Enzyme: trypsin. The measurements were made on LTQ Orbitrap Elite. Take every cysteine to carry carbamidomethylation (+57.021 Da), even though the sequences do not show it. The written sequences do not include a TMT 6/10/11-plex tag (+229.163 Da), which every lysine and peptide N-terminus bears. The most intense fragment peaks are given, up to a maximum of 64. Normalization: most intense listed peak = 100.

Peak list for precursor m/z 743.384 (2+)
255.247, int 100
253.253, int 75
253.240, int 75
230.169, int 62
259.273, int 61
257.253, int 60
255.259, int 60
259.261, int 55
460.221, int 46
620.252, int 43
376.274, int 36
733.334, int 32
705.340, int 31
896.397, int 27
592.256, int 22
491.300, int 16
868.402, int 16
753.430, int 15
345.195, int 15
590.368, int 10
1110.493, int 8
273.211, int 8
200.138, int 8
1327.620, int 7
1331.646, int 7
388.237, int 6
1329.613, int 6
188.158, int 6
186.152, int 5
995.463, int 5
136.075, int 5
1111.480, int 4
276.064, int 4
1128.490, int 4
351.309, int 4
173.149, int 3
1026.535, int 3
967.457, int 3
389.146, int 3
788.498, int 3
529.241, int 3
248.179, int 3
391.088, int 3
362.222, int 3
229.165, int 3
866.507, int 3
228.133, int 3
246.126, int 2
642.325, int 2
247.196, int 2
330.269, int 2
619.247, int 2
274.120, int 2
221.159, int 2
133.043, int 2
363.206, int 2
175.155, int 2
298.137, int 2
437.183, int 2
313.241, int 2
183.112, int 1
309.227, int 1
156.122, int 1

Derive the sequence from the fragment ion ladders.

The precursor is at m/z 743.384, its charge is 2+, and its neutral mass is 1484.753 Da.

We read the y series from the C-terminus, starting from water plus a proton (19.018):
y1 376.274: +357.256 = K(+229.16)
y2 491.300: +115.026 = D
y3 590.368: +99.068 = V
y4 753.430: +163.062 = Y
y5 866.507: +113.077 = L/I
y6 1026.535: +160.028 = C(+57.02)
Between the last y ion and the whole peptide (MH+): 459.23 = a gap consistent with D + D, after taking off the terminal +229.16

The b series goes from the N-terminus, and its starting value is a proton (1.007):
b1 345.195: +344.188 = D with the terminal +229.16
b2 460.221: +115.026 = D
b3 620.252: +160.031 = C(+57.02)
b4 733.334: +113.082 = L/I
b5 896.397: +163.063 = Y
b6 995.463: +99.066 = V
b7 1110.493: +115.030 = D
Spacing between the final b ion and MH+ minus water: 357.26 = K(+229.16)

The match is DDCLYVDK (calculated mass 1484.759 Da). These steps cannot tell L from I.

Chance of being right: 99%
Assignments: 376.274 (y1), 491.300 (y2), 590.368 (y3), 753.430 (y4), 866.507 (y5), 1026.535 (y6), 345.195 (b1), 460.221 (b2), 620.252 (b3), 733.334 (b4), 896.397 (b5), 995.463 (b6), 1110.493 (b7), 592.256 (a3), 705.340 (a4), 868.402 (a5), 389.146 (internal DCL), 437.183 (internal CLY), 133.043 (immonium C(cam)), 136.075 (immonium Y), 230.169 (whole tag)